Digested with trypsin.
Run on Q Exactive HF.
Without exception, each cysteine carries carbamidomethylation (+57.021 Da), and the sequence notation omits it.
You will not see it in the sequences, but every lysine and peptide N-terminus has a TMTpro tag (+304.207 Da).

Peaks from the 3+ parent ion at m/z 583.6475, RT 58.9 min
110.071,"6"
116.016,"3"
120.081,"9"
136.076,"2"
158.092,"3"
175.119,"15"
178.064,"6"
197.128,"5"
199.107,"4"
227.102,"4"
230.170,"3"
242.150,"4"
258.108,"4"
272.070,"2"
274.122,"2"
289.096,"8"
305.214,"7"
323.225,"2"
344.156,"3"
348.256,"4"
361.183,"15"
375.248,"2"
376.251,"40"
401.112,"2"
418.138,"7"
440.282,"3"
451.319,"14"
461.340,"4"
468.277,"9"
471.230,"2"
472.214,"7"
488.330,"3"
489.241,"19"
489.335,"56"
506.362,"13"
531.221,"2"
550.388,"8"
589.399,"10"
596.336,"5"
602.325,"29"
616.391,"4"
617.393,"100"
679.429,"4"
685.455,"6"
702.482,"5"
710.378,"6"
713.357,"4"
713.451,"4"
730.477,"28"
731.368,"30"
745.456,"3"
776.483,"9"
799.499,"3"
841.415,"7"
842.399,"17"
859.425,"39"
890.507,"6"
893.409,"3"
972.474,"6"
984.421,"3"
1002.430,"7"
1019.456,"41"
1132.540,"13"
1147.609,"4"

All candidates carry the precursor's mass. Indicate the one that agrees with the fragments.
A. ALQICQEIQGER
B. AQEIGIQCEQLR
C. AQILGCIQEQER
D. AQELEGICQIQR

Option: A; peptide: ALQICQEIQGER. Ion matches (b and y): 14 for A, 2 for B, 6 for C and 2 for D.

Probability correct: 99%
Peaks accounted for: 175.119 y1 +R; 361.183 y3 +GE; 489.241 y4 +Q; 602.325 y5 +I; 731.368 y6 +E; 859.425 y7 +Q; 1019.456 y8 +C; 1132.540 y9 +I; 376.251 b1 +A; 489.335 b2 +L; 617.393 b3 +Q; 730.477 b4 +I; 890.507 b5 +C; 1147.609 b7 +QE; 158.092 y1-NH3; 344.156 y3-NH3; 471.230 y4-H2O; 472.214 y4-NH3; 713.357 y6-H2O; 841.415 y7-H2O; 842.399 y7-NH3; 1002.430 y8-NH3; 713.451 b4-NH3; 348.256 a1; 461.340 a2; 589.399 a3; 702.482 a4; 242.150 internal LQ; 258.108 internal QE; 274.122 internal IC; 289.096 internal CQ; 418.138 internal CQE; 531.221 internal ICQE; 305.214 whole tag